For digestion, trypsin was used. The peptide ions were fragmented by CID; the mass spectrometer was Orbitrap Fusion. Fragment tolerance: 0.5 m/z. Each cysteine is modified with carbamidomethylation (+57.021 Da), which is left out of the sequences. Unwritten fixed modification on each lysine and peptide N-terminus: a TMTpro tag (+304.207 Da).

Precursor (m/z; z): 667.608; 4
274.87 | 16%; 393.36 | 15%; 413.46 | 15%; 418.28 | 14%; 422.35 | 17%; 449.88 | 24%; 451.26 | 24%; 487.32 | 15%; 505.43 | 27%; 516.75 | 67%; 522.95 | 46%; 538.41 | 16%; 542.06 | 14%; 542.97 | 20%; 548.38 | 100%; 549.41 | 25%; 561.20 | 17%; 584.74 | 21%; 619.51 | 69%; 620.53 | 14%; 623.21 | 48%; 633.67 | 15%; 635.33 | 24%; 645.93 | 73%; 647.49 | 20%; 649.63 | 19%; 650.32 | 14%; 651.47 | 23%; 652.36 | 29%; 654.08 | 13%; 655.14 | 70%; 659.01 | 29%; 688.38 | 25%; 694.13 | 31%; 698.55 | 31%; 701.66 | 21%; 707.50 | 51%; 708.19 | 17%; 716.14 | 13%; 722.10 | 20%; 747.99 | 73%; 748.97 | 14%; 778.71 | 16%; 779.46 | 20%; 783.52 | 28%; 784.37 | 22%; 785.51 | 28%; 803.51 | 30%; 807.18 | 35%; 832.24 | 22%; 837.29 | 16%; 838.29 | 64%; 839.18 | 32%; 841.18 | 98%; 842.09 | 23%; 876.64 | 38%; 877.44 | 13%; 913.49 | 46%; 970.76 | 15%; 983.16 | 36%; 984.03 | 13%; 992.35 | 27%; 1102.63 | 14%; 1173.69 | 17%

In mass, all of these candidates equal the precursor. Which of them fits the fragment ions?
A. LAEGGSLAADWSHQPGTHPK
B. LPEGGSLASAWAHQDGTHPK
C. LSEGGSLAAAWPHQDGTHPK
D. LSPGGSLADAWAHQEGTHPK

Answer: D

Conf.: 99%
Marked peaks:
274.87 → y2(2+)
418.28 → b1
422.35 → y5(2+)
451.26 → y1
505.43 → b2
522.95 → y11(3+)
548.38 → y2
549.41 → y2 isotope
561.20 → y12(3+)
619.51 → y8(2+)
651.47 → y15(3+)
655.14 → y9(2+)
716.14 → b12(2+)
747.99 → y10(2+)
783.52 → y11(2+)
785.51 → b6-H2O
803.51 → b6
841.18 → y12(2+)
876.64 → y13(2+)
983.16 → b17-H2O(2+)
992.35 → b17(2+)
1102.63 → b9
1173.69 → b10